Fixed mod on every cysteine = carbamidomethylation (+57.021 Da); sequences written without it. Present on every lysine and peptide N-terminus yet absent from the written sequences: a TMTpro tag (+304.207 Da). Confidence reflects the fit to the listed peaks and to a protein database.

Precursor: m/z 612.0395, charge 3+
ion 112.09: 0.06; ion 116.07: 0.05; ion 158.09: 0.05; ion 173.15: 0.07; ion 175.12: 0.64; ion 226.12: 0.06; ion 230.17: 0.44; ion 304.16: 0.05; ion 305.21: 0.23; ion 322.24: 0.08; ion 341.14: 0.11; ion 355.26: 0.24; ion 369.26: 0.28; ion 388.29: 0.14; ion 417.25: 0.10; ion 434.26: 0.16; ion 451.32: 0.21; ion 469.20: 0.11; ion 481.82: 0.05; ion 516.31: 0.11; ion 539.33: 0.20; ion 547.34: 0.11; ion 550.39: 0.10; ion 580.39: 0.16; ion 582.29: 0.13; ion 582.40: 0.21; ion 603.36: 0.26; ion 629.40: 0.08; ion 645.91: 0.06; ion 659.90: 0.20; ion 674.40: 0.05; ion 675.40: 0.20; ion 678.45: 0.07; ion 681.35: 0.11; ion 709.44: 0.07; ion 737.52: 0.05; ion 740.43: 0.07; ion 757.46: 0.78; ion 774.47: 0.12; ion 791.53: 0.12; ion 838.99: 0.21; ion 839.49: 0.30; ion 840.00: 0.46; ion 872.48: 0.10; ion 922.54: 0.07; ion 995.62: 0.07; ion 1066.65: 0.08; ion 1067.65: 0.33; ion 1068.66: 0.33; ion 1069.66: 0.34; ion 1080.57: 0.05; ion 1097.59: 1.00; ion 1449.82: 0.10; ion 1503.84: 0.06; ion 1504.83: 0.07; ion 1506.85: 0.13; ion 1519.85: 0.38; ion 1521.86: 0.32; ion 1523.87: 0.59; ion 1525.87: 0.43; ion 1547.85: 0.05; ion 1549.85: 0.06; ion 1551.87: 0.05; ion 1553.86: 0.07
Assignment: KPQDQLVIER
Confidence in the match: 0.99
Calculated mass: 1833.0969 Da
Precursor error: -0.1 ppm
Matched intensity: 41%
Backbone bonds with an ion: 8 of 9
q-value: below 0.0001
Protein: LIM domain only protein 7 (LMO7, Q8WWI1)
Taxon: Homo sapiens
Neutral mass: 1833.097 Da
Residues whose order the peaks leave open: P2-Q3
Identified fragments: 112.09 immonium R-NH3 | 158.09 y1-NH3 | 175.12 y1 | 304.16 y2 | 305.21 tag ion | 341.14 internal PQD | 369.26 b1++ | 417.25 y3 | 469.20 internal PQDQ | 481.82 b3++ | 516.31 y4 | 539.33 b4++ | 582.29 internal PQDQL | 603.36 b5++ | 629.40 y5 | 659.90 b6++ | 681.35 internal PQDQLV | 709.44 b7++ | 737.52 b1 | 740.43 y6-NH3 | 757.46 y6 | 872.48 y7 | 1080.57 y9-NH3 | 1097.59 y9

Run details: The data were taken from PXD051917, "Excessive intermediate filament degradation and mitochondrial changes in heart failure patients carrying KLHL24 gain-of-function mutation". This sample is of Homo sapiens origin. Enzymatic digestion was performed using trypsin. Mass spectrometer: Orbitrap Exploris 480. Fragmentation method: HCD.